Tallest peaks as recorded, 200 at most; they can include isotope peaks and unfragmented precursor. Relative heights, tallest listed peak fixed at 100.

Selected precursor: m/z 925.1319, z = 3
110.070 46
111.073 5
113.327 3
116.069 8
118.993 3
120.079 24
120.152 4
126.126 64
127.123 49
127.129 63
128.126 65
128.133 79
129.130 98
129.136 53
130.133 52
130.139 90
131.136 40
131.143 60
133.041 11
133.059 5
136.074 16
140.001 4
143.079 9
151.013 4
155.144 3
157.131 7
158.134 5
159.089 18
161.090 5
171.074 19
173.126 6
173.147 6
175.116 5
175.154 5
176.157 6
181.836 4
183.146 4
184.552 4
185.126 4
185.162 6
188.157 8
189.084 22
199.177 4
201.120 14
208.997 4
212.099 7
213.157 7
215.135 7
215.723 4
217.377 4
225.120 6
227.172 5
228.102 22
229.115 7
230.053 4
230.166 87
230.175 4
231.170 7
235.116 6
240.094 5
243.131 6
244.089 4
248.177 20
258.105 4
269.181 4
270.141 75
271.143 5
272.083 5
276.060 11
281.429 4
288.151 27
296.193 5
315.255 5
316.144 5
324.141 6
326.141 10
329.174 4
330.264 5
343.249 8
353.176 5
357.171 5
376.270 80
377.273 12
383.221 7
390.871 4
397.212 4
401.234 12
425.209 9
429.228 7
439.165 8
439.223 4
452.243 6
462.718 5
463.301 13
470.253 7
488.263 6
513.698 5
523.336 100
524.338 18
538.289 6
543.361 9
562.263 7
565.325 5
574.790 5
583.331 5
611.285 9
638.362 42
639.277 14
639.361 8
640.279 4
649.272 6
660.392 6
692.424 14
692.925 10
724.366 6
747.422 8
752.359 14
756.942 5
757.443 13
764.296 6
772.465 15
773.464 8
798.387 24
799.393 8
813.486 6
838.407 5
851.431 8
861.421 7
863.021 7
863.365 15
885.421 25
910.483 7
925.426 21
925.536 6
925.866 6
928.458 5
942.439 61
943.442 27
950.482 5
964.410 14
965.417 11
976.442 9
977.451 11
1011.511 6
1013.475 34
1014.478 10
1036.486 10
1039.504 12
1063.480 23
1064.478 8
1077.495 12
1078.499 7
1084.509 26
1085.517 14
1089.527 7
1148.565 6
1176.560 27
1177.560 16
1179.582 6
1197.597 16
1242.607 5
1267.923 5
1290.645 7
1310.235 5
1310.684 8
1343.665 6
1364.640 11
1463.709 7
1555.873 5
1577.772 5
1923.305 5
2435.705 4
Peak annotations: immonium H = 110.070, immonium H+i = 111.073, immonium F = 120.079, reporter ion = 126.126, reporter ion = 127.123, reporter ion = 127.129, reporter ion = 128.126, reporter ion = 128.133, reporter ion = 129.130, reporter ion = 129.136, reporter ion = 130.133, reporter ion = 130.139, reporter ion = 131.136, reporter ion = 131.143, immonium C(cam) = 133.041, internal-AA = 143.079, internal-LA-28 = 157.131, immonium W = 159.089, a2 = 161.090, b2-18 = 171.074, internal-TV-28 = 173.126, internal-LA = 185.126, internal-VL-28 = 185.162, b2 = 189.084, internal-LL-28 = 199.177, internal-TV = 201.120, internal-PN = 212.099, internal-VL = 213.157, internal-LL = 227.172, internal-LD = 229.115, cleaved tag = 230.166, cleaved tag+i = 231.170, internal-HP = 235.116, b3-18 = 270.141, b3-18+i = 271.143, internal-C(+57.02)D = 276.060, b3 = 288.151, internal-SLD = 316.144, internal-WH = 324.141, internal-PNN = 326.141, y1 = 376.270, y1+i = 377.273, b4-18 = 383.221, b4 = 401.234, internal-PNNV = 425.209, internal-LSLD = 429.228, internal-DWH = 439.165, y6-18(2+) = 462.718, b5-18 = 470.253, b5 = 488.263, y2 = 523.336, y2+i = 524.338, internal-PNNVL = 538.289, b6-18 = 583.331, y3 = 638.362, y3+i = 639.361, y4 = 798.387, y4+i = 799.393, y5 = 885.421, y6 = 942.439, y6+i = 943.442, a9 = 1011.511, y7 = 1013.475, y7+i = 1014.478, b9 = 1039.504, y8 = 1084.509, y8+i = 1085.517, y9-18 = 1179.582, y9 = 1197.597, y10 = 1310.684, y22(2+) = 1343.665, b12 = 1364.640, b13 = 1463.709
Plausible peptides:
  STVLSLDWHPNNVLLAAGSC(+57.02)DFK(+229.16) | 99%
Calculated monoisotopic mass: 2772.4108 Da
Explained intensity: 71%
Bond coverage: 17 of 22
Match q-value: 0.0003
Measured neutral mass: 2772.374 Da
Residues whose order the peaks leave open: L6-H9, P10-N12

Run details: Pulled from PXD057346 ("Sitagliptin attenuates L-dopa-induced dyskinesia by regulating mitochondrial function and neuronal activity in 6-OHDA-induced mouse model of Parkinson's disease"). Source species: Mus musculus. Sample details: run type: fraction series; material: striatum; mixed conditions: vehicle + L-dopa and sitagliptin + L-dopa; fraction: fraction 09. Peptides were generated by digestion with trypsin. Acquisition details: instrument Orbitrap Exploris 240, fragmentation HCD.